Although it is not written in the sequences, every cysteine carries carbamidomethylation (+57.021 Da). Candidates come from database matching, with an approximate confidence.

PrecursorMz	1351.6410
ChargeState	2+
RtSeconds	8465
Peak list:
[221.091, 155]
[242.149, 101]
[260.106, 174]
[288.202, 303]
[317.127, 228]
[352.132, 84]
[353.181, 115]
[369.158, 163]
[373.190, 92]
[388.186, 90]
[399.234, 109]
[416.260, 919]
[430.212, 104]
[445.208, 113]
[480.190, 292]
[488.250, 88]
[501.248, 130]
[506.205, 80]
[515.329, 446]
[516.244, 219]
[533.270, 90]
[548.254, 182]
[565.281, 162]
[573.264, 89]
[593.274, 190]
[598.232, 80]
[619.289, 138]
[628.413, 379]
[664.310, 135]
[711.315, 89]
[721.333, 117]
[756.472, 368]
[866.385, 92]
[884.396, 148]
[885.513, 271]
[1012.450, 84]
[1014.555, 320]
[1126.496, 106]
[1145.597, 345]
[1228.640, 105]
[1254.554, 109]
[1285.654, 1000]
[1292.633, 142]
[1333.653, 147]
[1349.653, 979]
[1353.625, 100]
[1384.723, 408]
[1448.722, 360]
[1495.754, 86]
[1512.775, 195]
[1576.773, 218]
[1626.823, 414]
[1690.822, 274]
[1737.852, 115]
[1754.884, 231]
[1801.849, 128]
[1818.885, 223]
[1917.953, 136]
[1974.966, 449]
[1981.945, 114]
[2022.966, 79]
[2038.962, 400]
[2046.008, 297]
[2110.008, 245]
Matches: {"YGMQLAGYQNQVGM[Oxidation]MEEQLVQLR": 0.95}
Modified residues: oxidation on M14; Theoretical neutral mass: 2701.2662 Da; Source protein: Keratin, type I cytoskeletal 13-like (LOC115575999, A0A671WEC4); Measured neutral mass: 2701.267 Da; Residues the ladder does not order: Y1-G2, L22-R23
Peaks accounted for:
mz,ion
1285.654,y11-CH4SO+
1349.653,y11+
416.260,y3+
1974.966,y17-CH4SO+
515.329,y4+
1626.823,y14-CH4SO+
1384.723,y12-CH4SO+
2038.962,y17+
628.413,y5+
756.472,y6+
1448.722,y12+
1145.597,y9+
1014.555,y8+
288.202,y2+
2046.008,y18-CH4SO+
480.190,b4+
1690.822,y14+
885.513,y7+
2110.008,y18+
1754.884,y15-CH4SO+
317.127,GMQ internal
1818.885,y15+
1576.773,y13+
1512.775,y13-CH4SO+
593.274,b5+
260.106,MQ internal
565.281,a5+
221.091,b2+
884.396,b8+
1292.633,y10+
1917.953,y16-CH4SO+
664.310,b6+
1801.849,y15-NH3+
721.333,b7+
1981.945,y16+
399.234,y3-NH3+
1254.554,b11+
1126.496,b10+
1228.640,y10-CH4SO+
430.212,GMQL internal
242.149,QL internal
1353.625,b12+
866.385,b8-H2O+
373.190,MQL internal
352.132,b3+
1012.450,b9+

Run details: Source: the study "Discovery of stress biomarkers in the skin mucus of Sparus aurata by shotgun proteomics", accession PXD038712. The biological material was derived from Sparus aurata. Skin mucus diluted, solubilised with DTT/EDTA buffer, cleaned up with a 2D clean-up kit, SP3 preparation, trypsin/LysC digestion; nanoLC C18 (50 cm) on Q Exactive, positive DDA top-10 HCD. Digested with trypsin. The instrument was Q Exactive.